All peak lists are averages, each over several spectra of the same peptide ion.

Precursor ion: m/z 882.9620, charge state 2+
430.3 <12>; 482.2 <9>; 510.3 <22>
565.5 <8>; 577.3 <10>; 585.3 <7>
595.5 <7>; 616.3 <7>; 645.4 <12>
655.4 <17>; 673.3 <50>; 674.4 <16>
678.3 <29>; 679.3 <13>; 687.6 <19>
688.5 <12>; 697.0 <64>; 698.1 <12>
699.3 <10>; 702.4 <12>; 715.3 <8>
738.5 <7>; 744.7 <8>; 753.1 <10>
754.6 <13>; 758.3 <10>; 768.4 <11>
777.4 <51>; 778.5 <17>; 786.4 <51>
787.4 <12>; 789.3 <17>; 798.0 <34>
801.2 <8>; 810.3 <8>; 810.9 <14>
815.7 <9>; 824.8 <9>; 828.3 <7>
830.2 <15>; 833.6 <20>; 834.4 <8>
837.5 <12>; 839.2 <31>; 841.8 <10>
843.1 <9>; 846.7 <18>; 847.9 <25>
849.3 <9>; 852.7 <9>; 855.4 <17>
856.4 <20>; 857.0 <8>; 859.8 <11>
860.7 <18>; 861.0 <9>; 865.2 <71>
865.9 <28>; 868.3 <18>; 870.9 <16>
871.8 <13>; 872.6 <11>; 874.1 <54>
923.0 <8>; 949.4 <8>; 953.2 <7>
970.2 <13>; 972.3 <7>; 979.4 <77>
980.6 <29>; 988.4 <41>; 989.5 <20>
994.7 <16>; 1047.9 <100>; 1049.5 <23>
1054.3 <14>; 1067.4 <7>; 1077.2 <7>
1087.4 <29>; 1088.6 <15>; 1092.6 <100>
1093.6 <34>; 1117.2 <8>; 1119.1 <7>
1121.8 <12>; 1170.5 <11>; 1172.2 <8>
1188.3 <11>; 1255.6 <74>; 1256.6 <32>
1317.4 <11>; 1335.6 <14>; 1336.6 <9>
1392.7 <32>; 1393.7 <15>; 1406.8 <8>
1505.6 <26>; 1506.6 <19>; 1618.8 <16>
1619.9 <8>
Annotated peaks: 430.3 y(4); 577.3 y(5) +F; 678.3 y(6) +T; 777.4 y(7) +V; 979.4 y(9) +SD; 1092.6 y(10) +L; 1255.6 y(11) +Y; 1392.7 y(12) +H; 754.6 y(13)^2+ +D; 798.0 y(14)^2+ +S; 833.6 y(15)^2+ +A; 510.3 b(5); 673.3 b(6) +Y; 786.4 b(7) +L; 988.4 b(9) +SD; 1087.4 b(10) +V; 1335.6 b(12) +TF; 1505.6 b(14) +GI; 1618.8 b(15) +I; 768.4 b(7)-H2O; 855.4 b(8)-H2O; 1170.5 b(11)-H2O; 482.2 a(5); 645.4 a(6); 758.3 a(7); 697.0 y(12)^2+ or b(13)^2+; 874.1 precursor-H2O^2+; 674.4 b(6) isotope; 679.3 y(6) isotope; 778.5 y(7) isotope; 787.4 b(7) isotope; 980.6 y(9) isotope; 989.5 b(9) isotope; 1088.6 b(10) isotope; 1093.6 y(10) isotope; 1256.6 y(11) isotope; 1336.6 b(12) isotope; 1393.7 y(12) isotope; 1506.6 b(14) isotope; 1619.9 b(15) isotope
Best hit: VASDHYLSDVTFGIIK - secure
Chemical formula: C81H125N19O25
Theoretical neutral mass: 1763.9094 Da
Explained intensity: 57%
Protein: F-actin-capping protein subunit alpha (acp1, Q10434)
Order not shown by the fragments: S8-D9, G13-I14

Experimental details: Species sampled: Schizosaccharomyces pombe. Acquired with CID fragmentation. Fragment m/z values are accurate only to about 0.5.